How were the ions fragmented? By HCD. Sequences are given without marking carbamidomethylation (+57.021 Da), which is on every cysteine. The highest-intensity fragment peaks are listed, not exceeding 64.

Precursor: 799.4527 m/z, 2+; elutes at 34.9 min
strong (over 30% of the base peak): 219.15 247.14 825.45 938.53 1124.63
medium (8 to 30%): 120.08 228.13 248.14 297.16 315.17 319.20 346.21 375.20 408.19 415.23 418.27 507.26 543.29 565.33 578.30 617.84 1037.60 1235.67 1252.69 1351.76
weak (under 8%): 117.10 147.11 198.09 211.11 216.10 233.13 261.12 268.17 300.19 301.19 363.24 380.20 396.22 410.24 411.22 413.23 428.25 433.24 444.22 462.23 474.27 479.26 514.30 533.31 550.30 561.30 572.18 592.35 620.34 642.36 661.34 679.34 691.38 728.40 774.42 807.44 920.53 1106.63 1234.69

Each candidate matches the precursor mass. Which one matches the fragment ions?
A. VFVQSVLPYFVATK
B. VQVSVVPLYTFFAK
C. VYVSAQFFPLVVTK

The peptide is VFVQSVLPYFVATK (A).

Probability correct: 0.99
Explained peaks:
b2	247.14
y7	825.45
a2	219.15
y10	1124.63
y8	938.53
y11	1252.69
y9	1037.60
int(VQ)	228.13
immonium F	120.08
y11-NH3	1235.67
int(PYF)	408.19
b3	346.21
y11-H2O++	617.84
int(VQS-H2O)	297.16
y4	418.27
int(PYFV)	507.26
y3	319.20
int(PYFVA)	578.30
y12	1351.76
b5-H2O	543.29
int(VQS)	315.17
int(FVQ)	375.20
y5	565.33
int(PY)	261.12
b5	561.30
y7-H2O	807.44
int(PYFVAT)	679.34
y7++	413.23
int(QS)	216.10
y11-H2O	1234.69
b4	474.27
int(QSVL)	428.25
y6	728.40
b6-H2O	642.36
int(FVQS)	462.23
y10-H2O	1106.63
y3-H2O	301.19
int(QS-H2O)	198.09
int(PY-CO)	233.13
y1	147.11
y8-H2O	920.53
int(SVL)	300.19
a5	533.31